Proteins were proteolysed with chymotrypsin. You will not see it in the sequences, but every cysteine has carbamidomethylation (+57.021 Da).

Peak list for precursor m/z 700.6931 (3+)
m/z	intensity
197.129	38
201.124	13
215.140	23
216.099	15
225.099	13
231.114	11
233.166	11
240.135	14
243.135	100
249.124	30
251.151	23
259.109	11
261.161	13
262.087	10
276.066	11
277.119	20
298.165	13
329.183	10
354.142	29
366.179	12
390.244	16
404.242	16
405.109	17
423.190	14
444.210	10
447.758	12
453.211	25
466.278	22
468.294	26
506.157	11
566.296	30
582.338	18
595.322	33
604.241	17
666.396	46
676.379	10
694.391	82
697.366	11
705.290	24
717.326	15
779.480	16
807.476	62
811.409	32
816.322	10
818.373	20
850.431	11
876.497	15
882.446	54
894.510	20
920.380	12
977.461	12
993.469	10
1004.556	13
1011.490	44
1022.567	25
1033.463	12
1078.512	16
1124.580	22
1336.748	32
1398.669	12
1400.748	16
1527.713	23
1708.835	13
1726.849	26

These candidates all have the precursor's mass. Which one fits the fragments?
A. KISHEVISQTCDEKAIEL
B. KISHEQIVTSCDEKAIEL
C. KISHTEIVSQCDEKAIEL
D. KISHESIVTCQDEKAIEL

Pick A, KISHEVISQTCDEKAIEL. Tally of matched b and y ions: 14 for A, 7 for B, 5 for C and 8 for D.

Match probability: 0.99
Peak labels: y2-H2O+ at 243.135, b5++ at 298.165, ISQ internal at 329.183, SHE internal at 354.142, HEV internal at 366.179, b7++ at 404.242, CDE internal at 405.109, DEKA internal at 444.210, b8++ at 447.758, SHEV internal at 453.211, b4+ at 466.278, TCDE internal at 506.157, b5+ at 595.322, a6+ at 666.396, b6-H2O+ at 676.379, b6+ at 694.391, a7+ at 779.480, b7+ at 807.476, b8-H2O+ at 876.497, b8+ at 894.510, y8+ at 977.461, b9-H2O+ at 1004.556, b9+ at 1022.567, y9+ at 1078.512, b12+ at 1398.669, b13+ at 1527.713, b15-H2O+ at 1708.835, b15+ at 1726.849